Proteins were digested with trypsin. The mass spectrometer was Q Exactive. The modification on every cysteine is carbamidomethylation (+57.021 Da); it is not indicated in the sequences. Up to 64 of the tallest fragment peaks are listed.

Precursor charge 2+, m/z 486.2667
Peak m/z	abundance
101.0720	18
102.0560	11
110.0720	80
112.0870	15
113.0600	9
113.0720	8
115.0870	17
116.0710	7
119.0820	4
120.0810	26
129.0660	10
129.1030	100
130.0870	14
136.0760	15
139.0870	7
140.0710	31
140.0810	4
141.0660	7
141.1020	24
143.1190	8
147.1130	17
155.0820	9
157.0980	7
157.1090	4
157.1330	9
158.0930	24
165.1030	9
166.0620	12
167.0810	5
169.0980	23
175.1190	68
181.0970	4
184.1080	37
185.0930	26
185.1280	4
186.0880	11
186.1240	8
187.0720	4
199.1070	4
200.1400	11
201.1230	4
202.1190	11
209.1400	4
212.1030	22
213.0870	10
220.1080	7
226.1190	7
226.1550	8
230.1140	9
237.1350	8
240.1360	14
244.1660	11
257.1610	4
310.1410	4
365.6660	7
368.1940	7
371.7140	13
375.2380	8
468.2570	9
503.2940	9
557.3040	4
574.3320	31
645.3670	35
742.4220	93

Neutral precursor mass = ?
Evaluating 2 × (m/z − 1.00728) gives 970.519 Da.

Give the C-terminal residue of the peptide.
The residue is arginine (R).

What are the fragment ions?
101.0720 a1 | 112.0870 imm R-NH3 | 157.1090 y1-H2O | 158.0930 y1-NH3 | 175.1190 y1 | 202.1190 a2 | 212.1030 b2-H2O | 213.0870 b2-NH3 | 230.1140 b2 | 240.1360 int. PAA | 257.1610 y2-NH3 | 310.1410 b3-NH3 | 368.1940 int. PAAQ | 371.7140 y7 2+ | 375.2380 y3 | 503.2940 y4 | 557.3040 y5-NH3 | 574.3320 y5 | 645.3670 y6 | 742.4220 y7

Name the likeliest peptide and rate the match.
QTPAAQTVR (confidence 99%)

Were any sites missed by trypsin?
None were missed.

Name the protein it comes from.
Glycosylphosphatidylinositol anchor biosynthesis protein 11 (gpi-11, Q871U9), residues 58 to 66.

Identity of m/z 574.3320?
The identity of the m/z 574.3320 peak is y5: the last 5 residues (AQTVR), charge 1+.

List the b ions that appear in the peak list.
b2.